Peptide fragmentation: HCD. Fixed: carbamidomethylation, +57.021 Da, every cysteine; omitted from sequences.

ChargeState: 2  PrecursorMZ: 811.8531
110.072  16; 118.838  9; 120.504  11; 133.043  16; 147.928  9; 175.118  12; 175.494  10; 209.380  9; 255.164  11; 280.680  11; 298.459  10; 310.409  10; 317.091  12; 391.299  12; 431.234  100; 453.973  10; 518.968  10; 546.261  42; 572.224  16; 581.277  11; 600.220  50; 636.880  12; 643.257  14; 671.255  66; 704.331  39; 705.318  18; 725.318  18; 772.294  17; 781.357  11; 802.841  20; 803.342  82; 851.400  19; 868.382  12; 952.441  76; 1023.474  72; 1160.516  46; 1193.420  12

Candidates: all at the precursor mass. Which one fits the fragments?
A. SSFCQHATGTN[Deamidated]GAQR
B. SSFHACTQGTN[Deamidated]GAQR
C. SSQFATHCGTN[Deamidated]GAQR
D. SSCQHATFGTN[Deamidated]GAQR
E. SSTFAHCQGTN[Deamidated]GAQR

D: SSCQHATFGTN[Deamidated]GAQR.

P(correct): 0.99
Matched peaks: 110.072 = imm(H) | 133.043 = imm(C(cam)) | 175.118 = y1 | 317.091 = b3-H2O | 431.234 = y4 | 546.261 = y5 | 572.224 = a5 | 600.220 = b5 | 643.257 = a6 | 671.255 = b6 | 704.331 = y7 | 772.294 = b7 | 802.841 = precursor-H2O++ | 803.342 = precursor-NH3++ | 851.400 = y8 | 952.441 = y9 | 1023.474 = y10